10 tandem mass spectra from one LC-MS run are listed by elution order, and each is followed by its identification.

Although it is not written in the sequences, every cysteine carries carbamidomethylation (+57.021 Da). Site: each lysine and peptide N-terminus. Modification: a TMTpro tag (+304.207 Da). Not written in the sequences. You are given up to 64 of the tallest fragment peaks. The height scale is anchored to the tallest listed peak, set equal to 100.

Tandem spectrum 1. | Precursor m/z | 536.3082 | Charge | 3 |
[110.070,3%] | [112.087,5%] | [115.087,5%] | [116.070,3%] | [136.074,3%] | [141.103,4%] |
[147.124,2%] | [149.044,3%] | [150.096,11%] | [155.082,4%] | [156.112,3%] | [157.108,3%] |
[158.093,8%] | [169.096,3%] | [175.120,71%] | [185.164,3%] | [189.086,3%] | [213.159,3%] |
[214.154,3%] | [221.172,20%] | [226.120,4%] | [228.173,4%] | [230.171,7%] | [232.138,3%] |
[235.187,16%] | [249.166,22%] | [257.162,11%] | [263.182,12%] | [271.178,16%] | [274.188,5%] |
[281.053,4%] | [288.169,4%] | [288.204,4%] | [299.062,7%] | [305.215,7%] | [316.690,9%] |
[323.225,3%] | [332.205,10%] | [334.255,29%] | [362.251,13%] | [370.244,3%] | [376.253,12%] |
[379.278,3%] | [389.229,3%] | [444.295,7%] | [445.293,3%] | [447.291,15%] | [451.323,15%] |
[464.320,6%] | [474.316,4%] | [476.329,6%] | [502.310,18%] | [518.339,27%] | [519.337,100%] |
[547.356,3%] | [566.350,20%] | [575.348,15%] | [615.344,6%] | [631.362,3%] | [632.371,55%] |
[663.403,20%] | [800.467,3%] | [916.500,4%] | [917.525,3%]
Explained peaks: 226.120 is internal GPA, 305.215 is cleaved tag, 332.205 is y3^2, 376.253 is b1, 447.291 is b2, 451.323 is y1, 547.356 is a3, 566.350 is y2, 575.348 is b3, 615.344 is b4-NH3, 632.371 is b4, 663.403 is y3, 800.467 is b6
Interpretation: AAQGPAGSPDK (almost certain)

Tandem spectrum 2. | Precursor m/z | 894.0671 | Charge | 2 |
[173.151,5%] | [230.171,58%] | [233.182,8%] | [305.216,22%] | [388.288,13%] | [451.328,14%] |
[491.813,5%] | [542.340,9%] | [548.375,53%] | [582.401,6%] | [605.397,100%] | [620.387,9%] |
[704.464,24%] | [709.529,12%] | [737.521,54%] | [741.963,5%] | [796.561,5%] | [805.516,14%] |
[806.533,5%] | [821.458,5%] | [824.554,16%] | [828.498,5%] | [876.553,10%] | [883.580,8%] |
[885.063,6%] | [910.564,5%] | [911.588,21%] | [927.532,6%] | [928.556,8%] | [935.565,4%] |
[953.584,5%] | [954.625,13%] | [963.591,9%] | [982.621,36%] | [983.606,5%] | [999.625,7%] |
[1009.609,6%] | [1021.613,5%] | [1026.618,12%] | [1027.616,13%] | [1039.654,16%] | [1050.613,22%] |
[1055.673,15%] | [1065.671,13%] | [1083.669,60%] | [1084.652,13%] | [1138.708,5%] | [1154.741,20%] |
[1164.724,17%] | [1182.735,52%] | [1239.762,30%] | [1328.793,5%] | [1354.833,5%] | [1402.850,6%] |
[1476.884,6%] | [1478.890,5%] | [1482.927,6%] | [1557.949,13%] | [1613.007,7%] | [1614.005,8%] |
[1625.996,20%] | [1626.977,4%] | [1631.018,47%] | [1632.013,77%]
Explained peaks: 305.216 is cleaved tag, 451.328 is y1, 491.813 is b4^2, 542.340 is b5^2, 548.375 is y2, 605.397 is y3, 620.387 is b7^2, 704.464 is y4, 709.529 is a1, 737.521 is b1, 796.561 is a2, 805.516 is y5, 806.533 is b2-H2O, 824.554 is b2, 876.553 is y6, 883.580 is a3, 885.063 is precursor-H2O^2, 911.588 is b3, 954.625 is a4, 963.591 is y7, 982.621 is b4, 1050.613 is y8, 1055.673 is a5, 1065.671 is b5-H2O, 1083.669 is b5, 1154.741 is a6, 1164.724 is b6-H2O, 1182.735 is b6, 1239.762 is b7
Interpretation: KSSATVGPK (almost certain)

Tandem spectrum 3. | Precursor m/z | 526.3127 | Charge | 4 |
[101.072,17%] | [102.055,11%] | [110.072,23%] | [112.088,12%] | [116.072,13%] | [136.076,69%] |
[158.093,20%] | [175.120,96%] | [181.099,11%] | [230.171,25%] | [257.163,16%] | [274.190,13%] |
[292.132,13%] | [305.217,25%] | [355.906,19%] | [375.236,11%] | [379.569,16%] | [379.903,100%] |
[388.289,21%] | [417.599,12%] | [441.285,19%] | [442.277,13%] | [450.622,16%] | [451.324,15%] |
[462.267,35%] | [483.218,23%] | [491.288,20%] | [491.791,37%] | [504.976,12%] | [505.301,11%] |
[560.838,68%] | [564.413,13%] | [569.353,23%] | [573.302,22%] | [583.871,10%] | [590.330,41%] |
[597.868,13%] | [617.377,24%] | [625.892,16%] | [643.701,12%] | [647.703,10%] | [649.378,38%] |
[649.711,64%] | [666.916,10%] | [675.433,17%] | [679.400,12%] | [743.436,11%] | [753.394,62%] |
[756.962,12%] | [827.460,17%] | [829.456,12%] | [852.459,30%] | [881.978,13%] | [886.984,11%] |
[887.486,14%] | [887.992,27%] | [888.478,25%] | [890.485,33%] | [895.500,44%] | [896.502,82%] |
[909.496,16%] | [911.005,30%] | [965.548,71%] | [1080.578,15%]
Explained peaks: 101.072 is imm(Q), 102.055 is imm(E), 112.088 is imm(R-NH3), 136.076 is imm(Y), 158.093 is y1-NH3, 175.120 is y1, 257.163 is y2-NH3, 274.190 is y2, 292.132 is internal YQ, 305.217 is cleaved tag, 375.236 is y3, 379.903 is b4^3, 417.599 is b5^3, 450.622 is b6^3, 462.267 is y4, 504.976 is b7^3, 560.838 is b4-NH3^2, 569.353 is b4^2, 573.302 is y5-NH3, 590.330 is y5, 617.377 is b5-NH3^2, 625.892 is b5^2, 666.916 is b6-NH3^2, 675.433 is b6^2, 753.394 is y6, 756.962 is b7^2, 852.459 is y7, 965.548 is y8, 1080.578 is y9
Interpretation: KREDLVYQSTVR (almost certain)

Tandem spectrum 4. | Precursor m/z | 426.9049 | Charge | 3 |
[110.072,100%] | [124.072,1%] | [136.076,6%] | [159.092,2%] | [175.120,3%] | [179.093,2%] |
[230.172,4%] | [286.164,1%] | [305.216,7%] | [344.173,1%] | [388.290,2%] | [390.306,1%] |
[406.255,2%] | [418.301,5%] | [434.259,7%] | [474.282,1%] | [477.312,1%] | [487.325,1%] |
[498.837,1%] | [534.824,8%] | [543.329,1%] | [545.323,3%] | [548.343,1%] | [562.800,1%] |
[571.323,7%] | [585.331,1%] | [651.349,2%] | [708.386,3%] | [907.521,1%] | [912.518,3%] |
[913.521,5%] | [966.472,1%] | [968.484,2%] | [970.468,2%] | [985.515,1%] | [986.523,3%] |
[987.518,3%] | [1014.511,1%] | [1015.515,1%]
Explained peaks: 110.072 is imm(H), 136.076 is imm(Y), 159.092 is imm(W), 175.120 is y1, 286.164 is b2^2, 305.216 is cleaved tag, 344.173 is y2-NH3, 434.259 is b1, 474.282 is y3, 543.329 is a2, 545.323 is y4, 571.323 is b2, 708.386 is y5
Interpretation: EHYALWR (highly likely)

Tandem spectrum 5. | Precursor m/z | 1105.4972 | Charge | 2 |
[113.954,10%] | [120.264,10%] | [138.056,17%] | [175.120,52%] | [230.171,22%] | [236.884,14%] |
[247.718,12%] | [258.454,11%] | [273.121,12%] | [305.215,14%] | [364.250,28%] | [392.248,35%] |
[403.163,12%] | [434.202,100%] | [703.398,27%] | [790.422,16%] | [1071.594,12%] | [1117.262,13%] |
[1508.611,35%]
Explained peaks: 175.120 is y1, 273.121 is y2-NH3, 305.215 is cleaved tag, 364.250 is a1, 392.248 is b1, 434.202 is y4, 703.398 is b4
Interpretation: SPVDSLSSCSSSYDGSDR (highly likely)

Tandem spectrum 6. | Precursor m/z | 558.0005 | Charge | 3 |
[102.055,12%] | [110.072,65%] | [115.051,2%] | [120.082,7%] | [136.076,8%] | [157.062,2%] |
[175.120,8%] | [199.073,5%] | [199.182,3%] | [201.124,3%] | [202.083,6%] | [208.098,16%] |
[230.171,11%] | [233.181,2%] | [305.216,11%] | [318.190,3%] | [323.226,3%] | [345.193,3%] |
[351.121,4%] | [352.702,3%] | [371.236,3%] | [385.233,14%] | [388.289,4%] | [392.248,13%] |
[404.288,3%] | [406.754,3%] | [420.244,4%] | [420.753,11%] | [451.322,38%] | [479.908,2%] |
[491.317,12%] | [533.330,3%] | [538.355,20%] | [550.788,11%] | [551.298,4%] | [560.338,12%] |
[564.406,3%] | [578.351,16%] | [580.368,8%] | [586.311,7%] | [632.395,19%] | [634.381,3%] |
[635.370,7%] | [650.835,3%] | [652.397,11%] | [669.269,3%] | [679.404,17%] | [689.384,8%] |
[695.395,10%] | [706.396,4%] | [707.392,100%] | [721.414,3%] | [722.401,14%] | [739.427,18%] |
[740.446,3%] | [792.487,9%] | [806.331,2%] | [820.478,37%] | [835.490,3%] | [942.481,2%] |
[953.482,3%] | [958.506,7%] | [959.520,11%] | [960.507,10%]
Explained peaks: 102.055 is imm(E), 201.124 is internal LS, 202.083 is internal SN, 305.216 is cleaved tag, 318.190 is y3-NH3^2, 392.248 is b1, 451.322 is y1, 491.317 is b2, 538.355 is y2, 560.338 is b3-H2O, 578.351 is b3, 634.381 is y3-H2O, 635.370 is y3-NH3, 652.397 is y3, 689.384 is b4-H2O, 707.392 is b4, 721.414 is y4-H2O, 722.401 is y4-NH3, 739.427 is y4, 792.487 is a5, 820.478 is b5, 835.490 is y5-NH3
Interpretation: SVSELLSNSK (almost certain)

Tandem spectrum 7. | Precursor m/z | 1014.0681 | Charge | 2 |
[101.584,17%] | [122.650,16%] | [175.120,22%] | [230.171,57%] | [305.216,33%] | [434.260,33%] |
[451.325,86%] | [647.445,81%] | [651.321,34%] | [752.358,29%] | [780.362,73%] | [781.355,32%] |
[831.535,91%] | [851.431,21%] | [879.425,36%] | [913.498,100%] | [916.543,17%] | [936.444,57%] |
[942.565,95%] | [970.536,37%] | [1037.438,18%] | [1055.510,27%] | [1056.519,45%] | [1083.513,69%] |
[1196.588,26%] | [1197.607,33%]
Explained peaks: 305.216 is cleaved tag, 434.260 is b1, 451.325 is y1, 647.445 is y3, 651.321 is b3, 752.358 is a4, 780.362 is b4, 831.535 is y5, 851.431 is a5, 879.425 is b5, 936.444 is b6, 1083.513 is b7, 1196.588 is b8
Interpretation: EGCEVGFIPSPVK (almost certain)

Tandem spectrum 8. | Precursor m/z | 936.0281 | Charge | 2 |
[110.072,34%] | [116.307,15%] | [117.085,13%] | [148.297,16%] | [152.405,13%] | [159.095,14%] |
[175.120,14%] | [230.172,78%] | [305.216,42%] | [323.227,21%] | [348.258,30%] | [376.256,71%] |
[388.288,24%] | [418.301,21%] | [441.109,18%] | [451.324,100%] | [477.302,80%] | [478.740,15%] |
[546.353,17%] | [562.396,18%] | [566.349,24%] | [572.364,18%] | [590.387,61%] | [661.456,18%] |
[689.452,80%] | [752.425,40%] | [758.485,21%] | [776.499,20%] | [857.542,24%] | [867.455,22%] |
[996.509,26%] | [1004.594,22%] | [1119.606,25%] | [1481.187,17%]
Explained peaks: 305.216 is cleaved tag, 348.258 is a1, 376.256 is b1, 451.324 is y1, 477.302 is b2, 562.396 is a3, 566.349 is y2, 572.364 is b3-H2O, 590.387 is b3, 661.456 is a4, 689.452 is b4, 752.425 is y3, 758.485 is b5-H2O, 776.499 is b5, 857.542 is b6-H2O, 867.455 is y4, 996.509 is y5, 1004.594 is b7, 1119.606 is b8
Interpretation: ATIVSVEDWDK (almost certain)

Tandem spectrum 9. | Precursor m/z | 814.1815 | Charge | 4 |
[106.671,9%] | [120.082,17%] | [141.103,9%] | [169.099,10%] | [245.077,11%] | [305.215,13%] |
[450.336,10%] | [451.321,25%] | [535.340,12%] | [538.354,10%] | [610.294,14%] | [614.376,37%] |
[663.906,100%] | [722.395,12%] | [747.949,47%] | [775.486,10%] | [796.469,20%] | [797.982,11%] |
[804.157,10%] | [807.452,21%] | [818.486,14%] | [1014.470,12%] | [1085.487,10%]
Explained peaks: 120.082 is imm(F), 141.103 is internal PA-CO, 169.099 is internal PA, 245.077 is internal DE, 305.215 is cleaved tag, 535.340 is b4^2, 610.294 is y5, 614.376 is b6^2, 663.906 is b7^2, 747.949 is b9^2, 1014.470 is y9, 1085.487 is y10
Interpretation: KNFATGVPAVSMDELAAFADSYGQR (highly likely)

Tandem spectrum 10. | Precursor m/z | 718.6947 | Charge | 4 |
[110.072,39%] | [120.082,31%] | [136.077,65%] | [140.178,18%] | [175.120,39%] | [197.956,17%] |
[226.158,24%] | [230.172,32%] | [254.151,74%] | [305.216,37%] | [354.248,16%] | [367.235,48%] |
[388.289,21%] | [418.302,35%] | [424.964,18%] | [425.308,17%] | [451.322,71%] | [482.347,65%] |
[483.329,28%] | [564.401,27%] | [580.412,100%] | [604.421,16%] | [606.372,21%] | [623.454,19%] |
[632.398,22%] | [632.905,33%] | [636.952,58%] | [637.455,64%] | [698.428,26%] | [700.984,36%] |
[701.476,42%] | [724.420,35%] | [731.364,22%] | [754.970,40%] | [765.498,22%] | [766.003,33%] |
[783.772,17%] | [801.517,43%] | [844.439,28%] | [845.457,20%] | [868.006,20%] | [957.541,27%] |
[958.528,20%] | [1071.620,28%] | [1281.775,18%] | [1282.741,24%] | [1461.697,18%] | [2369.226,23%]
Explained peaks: 136.077 is imm(Y), 305.216 is cleaved tag, 451.322 is y1, 482.347 is b3^2, 580.412 is b5^2, 636.952 is b6^2, 637.455 is b6^2 13C, 700.984 is b7^2, 724.420 is y4, 765.498 is b8^2, 766.003 is b8^2 13C, 1071.620 is y7
Interpretation: KLLPVLQEALSAYLDSAK (highly likely)

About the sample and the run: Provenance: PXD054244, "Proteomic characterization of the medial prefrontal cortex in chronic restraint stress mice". Sampled organism(s): Mus musculus. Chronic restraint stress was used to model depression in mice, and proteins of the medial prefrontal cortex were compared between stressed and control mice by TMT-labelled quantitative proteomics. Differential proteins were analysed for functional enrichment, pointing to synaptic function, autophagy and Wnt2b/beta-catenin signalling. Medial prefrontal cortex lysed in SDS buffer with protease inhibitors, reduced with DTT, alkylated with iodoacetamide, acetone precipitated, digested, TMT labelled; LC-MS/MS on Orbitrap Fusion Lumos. Sample details: material: medial prefrontal cortex. Proteins were subjected to digestion with trypsin. Data were collected on Orbitrap Fusion Lumos.